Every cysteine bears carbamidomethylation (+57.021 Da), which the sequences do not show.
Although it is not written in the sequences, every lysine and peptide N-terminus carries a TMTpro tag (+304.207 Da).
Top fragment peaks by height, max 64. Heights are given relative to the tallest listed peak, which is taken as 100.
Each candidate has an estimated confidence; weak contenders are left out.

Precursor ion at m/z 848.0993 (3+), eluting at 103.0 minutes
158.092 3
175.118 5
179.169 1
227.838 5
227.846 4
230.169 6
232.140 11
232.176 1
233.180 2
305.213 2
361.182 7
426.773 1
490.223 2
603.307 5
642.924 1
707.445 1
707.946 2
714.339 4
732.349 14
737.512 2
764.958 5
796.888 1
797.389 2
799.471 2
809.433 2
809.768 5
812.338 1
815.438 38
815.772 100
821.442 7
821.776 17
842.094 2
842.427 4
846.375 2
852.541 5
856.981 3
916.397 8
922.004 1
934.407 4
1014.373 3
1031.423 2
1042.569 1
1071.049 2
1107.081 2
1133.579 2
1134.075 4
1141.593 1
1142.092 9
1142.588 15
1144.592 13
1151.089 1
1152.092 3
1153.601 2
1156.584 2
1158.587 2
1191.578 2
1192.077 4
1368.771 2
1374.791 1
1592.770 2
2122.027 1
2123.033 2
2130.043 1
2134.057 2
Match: KDKEDS(ph)DELEEGR (0.99)
Elemental formula: C85[13C]21H176N21[15N]6O41P
Calculated monoisotopic mass: 2541.2781 Da
Bonds covered: 11 of 12
Source protein: REST corepressor 2 (RCOR2, Q8IZ40)
Protein positions: 197-209
Taxon: Homo sapiens
Measured neutral mass: 2541.276 Da
Stretches of unproven order: S6-D7
Annotated peaks: y1 (175.12), y2 (232.14), y3 (361.18), y4 (490.22), y5 (603.31), y6 (732.35), y8 (1014.37), b1 (737.51), b2 (852.54), b2^2 (426.77), b3^2 (642.92), b4^2 (707.45), b5^2 (764.96), y1-NH3 (158.09), y6-H2O (714.34), y8-H3PO4 (916.40), y9-H3PO4 (1031.42), y11-H3PO4 (1592.77), y11-H3PO4^2 (796.89), b6-H3PO4^2 (799.47), b7-H3PO4^2 (856.98), b10-H3PO4^2 (1042.57), b11-H3PO4^2 (1107.08), precursor-H3PO4^3 (815.44), precursor-H2O^3 (842.09), precursor-NH3^3 (842.43), tag ion (305.21), b4^2 13C (707.95), y11-H3PO4^2 13C (797.39), precursor-H3PO4^3 13C (815.77)

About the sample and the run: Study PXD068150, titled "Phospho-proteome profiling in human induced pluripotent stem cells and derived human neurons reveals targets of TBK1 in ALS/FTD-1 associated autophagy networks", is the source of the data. Sample species: Homo sapiens. Conditions of this sample: method: TMTpro 18-plex, Orbitrap HCD MS2. Protease used: trypsin. Precursor fragmentation: HCD.